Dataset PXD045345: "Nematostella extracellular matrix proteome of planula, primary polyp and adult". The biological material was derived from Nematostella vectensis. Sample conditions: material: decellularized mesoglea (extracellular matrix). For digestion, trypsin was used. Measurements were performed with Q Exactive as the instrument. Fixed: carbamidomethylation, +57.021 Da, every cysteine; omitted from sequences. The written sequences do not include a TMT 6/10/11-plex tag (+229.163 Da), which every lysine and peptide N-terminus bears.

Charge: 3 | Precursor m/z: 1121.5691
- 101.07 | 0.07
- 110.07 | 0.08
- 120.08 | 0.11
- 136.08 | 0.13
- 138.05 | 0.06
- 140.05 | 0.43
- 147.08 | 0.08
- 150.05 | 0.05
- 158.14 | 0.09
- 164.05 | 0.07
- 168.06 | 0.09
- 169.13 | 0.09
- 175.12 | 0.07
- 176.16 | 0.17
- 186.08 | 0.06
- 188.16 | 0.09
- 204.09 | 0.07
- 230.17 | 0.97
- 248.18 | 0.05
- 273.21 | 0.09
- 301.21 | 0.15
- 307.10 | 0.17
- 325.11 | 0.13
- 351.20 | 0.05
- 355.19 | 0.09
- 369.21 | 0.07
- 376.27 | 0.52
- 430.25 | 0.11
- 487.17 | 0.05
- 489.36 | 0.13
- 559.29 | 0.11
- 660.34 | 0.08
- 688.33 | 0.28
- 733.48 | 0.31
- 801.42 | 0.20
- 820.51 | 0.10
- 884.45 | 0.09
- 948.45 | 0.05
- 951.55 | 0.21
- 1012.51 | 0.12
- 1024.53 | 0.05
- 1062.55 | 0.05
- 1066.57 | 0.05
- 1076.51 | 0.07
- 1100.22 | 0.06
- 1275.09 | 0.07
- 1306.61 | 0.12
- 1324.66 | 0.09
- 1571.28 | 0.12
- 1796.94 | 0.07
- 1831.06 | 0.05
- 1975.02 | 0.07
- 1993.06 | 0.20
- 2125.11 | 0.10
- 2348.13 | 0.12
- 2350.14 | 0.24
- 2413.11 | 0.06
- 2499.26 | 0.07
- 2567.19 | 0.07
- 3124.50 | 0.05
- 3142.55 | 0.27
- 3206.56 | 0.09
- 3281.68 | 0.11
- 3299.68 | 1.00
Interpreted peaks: 376.27 -> y1+ +K, 489.36 -> y2+ +L, 733.48 -> y4+ +PF, 820.51 -> y5+ +S, 951.55 -> y6+ +M, 1066.57 -> y7+ +D, 1324.66 -> y9+ +EE, 1796.94 -> y11+ +KD, 1993.06 -> y13+ +PV, 1062.55 -> y14++ +M, 301.21 -> b1+ +A, 430.25 -> b2+ +E, 559.29 -> b3+ +E, 688.33 -> b4+ +E, 801.42 -> b5+ +L, 948.45 -> b6+ +M[Oxidation], 1076.51 -> b7+ +Q, 884.45 -> b6-CH4SO+, 1012.51 -> b7-CH4SO+, 1306.61 -> b9-CH4SO+, 1975.02 -> b13-CH4SO+, 2348.13 -> b16-CH4SO+, 273.21 -> a1+, 660.34 -> a4+, 1100.22 -> precursor-CH4SO+++, 101.07 -> immonium Q, 120.08 -> immonium F, 136.08 -> immonium Y, 230.17 -> whole tag
Interpretation: AEEELM[Oxidation]QYMPVKDEEDMSPFLK
Match probability: 0.99
Backbone bonds with an ion: 17 of 21; Protein match: Propionyl-CoA carboxylase alpha chain, mitochondrial (NEMVEDRAFT_v1g171935, A7SLP5); Location: 619-640; Protein's organism: Nematostella vectensis